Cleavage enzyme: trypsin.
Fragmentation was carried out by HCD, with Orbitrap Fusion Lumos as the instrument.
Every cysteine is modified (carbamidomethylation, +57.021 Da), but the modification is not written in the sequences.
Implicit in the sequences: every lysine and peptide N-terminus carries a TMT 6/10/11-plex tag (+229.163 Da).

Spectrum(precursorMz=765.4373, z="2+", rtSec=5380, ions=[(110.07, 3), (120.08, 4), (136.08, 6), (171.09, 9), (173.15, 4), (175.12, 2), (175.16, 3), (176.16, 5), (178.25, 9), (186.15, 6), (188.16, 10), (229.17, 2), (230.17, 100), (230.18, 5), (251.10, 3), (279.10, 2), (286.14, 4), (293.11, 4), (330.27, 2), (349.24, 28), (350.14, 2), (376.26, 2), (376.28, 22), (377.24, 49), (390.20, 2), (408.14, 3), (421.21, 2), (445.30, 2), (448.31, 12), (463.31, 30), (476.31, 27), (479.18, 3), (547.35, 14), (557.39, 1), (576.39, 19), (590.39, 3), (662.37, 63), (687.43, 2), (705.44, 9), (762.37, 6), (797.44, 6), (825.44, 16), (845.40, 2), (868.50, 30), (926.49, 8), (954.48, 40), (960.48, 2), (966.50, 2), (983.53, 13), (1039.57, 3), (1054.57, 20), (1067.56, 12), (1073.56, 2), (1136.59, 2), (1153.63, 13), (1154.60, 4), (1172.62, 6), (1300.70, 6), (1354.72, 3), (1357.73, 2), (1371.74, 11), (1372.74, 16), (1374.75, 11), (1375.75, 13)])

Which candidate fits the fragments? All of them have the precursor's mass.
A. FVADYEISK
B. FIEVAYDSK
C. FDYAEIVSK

A.

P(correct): 0.99
Annotated peaks:
120.08,imm(F)
136.08,imm(Y)
230.17,intact tag
251.10,int(DY-CO)
279.10,int(DY)
286.14,int(VAD)
293.11,int(YE)
349.24,a1
350.14,int(ADY)
376.28,y1
377.24,b1
408.14,int(DYE)
445.30,y2-H2O
448.31,a2
463.31,y2
476.31,b2
479.18,int(ADYE)
547.35,b3
576.39,y3
662.37,b4
687.43,y4-H2O
705.44,y4
797.44,a5
825.44,b5
868.50,y5
926.49,a6
954.48,b6
966.50,y6-NH3
983.53,y6
1039.57,a7
1054.57,y7
1067.56,b7
1136.59,b8-H2O
1153.63,y8
1154.60,b8